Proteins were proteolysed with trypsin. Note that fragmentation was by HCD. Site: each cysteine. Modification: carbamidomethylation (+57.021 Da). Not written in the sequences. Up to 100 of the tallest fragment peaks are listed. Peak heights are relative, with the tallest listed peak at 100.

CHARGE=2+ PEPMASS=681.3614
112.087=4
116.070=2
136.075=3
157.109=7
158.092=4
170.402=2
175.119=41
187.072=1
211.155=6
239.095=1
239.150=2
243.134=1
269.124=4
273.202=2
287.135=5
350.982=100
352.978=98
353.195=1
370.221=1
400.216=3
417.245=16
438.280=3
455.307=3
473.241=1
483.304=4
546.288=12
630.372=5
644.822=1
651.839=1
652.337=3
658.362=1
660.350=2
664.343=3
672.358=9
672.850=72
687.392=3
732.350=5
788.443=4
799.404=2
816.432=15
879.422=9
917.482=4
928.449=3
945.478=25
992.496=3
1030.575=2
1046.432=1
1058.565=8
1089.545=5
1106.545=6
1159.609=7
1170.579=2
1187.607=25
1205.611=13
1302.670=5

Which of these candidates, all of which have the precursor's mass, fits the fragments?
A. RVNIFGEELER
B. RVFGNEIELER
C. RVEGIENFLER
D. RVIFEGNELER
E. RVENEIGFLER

A fits best. The matched b and y ions number 17 for A, 10 for B, 8 for C, 10 for D and 8 for E.

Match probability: 0.99
Fragment assignments:
672.850	precursor-NH3++
175.119	y1
945.478	b8
1187.607	b10
417.245	y3
816.432	b7
1205.611	y10
546.288	y4
879.422	y7
672.358	precursor-H2O++
1058.565	b9
1159.609	a10
157.109	y1-H2O
1106.545	y9
630.372	b5
287.135	y2-NH3
732.350	y6
483.304	b4
917.482	a8
788.443	a7
112.087	imm(R-NH3)
158.092	y1-NH3
992.496	y8
687.392	b6
928.449	b8-NH3
400.216	y3-NH3
455.307	a4
799.404	b7-NH3
239.150	b2-NH3
1170.579	b10-NH3
370.221	b3
243.134	int. EL
353.195	b3-NH3
473.241	b8++
187.072	int. GE